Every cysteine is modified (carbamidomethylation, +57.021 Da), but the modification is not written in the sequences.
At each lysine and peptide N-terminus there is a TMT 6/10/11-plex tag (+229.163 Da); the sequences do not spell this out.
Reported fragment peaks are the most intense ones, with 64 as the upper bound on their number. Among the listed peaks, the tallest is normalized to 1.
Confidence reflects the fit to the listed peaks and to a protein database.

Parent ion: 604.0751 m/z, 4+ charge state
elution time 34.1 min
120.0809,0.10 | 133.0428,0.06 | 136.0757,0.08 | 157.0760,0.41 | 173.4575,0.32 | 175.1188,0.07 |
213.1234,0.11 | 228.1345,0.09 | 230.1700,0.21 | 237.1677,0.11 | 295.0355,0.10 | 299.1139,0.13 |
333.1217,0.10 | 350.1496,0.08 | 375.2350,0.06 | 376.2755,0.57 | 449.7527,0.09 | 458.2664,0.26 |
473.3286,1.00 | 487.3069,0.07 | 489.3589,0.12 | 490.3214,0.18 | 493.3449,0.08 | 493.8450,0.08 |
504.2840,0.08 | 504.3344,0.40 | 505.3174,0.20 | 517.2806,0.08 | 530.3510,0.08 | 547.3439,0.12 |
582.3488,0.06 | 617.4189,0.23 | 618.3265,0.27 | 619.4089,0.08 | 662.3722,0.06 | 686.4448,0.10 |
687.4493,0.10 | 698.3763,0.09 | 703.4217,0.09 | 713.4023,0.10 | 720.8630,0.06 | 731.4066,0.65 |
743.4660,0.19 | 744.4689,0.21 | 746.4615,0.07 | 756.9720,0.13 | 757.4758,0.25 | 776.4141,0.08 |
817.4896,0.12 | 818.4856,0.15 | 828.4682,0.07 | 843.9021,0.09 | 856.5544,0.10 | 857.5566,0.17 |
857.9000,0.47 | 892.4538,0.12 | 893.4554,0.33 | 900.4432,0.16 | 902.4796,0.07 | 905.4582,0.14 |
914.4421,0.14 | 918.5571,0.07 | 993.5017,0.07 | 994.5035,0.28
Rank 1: FLDGNELTLADCNLLPK + a sodium ion in place of a proton (+21.982 Da) (site open)
Conf.: 0.40
Measured neutral mass: 2412.271 Da
Assignments:
120.0809,0.10 "imm F" | 133.0428,0.06 "imm C(cam)" | 136.0757,0.08 "?" | 157.0760,0.41 "?" | 173.4575,0.32 "?" | 175.1188,0.07 "?" |
213.1234,0.11 "?" | 228.1345,0.09 "?" | 230.1700,0.21 "tag ion" | 237.1677,0.11 "y2^2+" | 295.0355,0.10 "?" | 299.1139,0.13 "?" |
333.1217,0.10 "?" | 350.1496,0.08 "?" | 375.2350,0.06 "?" | 376.2755,0.57 "y1" | 449.7527,0.09 "?" | 458.2664,0.26 "?" |
473.3286,1.00 "y2" | 487.3069,0.07 "?" | 489.3589,0.12 "?" | 490.3214,0.18 "b2" | 493.3449,0.08 "?" | 493.8450,0.08 "?" |
504.2840,0.08 "?" | 504.3344,0.40 "?" | 505.3174,0.20 "?" | 517.2806,0.08 "?" | 530.3510,0.08 "?" | 547.3439,0.12 "?" |
582.3488,0.06 "?" | 617.4189,0.23 "?" | 618.3265,0.27 "?" | 619.4089,0.08 "?" | 662.3722,0.06 "b4" | 686.4448,0.10 "?" |
687.4493,0.10 "?" | 698.3763,0.09 "y10^2+" | 703.4217,0.09 "?" | 713.4023,0.10 "?" | 720.8630,0.06 "?" | 731.4066,0.65 "?" |
743.4660,0.19 "?" | 744.4689,0.21 "?" | 746.4615,0.07 "?" | 756.9720,0.13 "?" | 757.4758,0.25 "?" | 776.4141,0.08 "b5" |
817.4896,0.12 "?" | 818.4856,0.15 "?" | 828.4682,0.07 "?" | 843.9021,0.09 "?" | 856.5544,0.10 "?" | 857.5566,0.17 "?" |
857.9000,0.47 "?" | 892.4538,0.12 "?" | 893.4554,0.33 "?" | 900.4432,0.16 "?" | 902.4796,0.07 "?" | 905.4582,0.14 "b6" |
914.4421,0.14 "?" | 918.5571,0.07 "?" | 993.5017,0.07 "?" | 994.5035,0.28 "?"

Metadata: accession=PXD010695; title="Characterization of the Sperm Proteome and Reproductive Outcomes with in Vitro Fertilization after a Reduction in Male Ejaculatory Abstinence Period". Sampled organism(s): Homo sapiens. Sample details: material: sperm from semen; clinical group: normal. Proteins were digested with trypsin. Instrument: Orbitrap Fusion, HCD.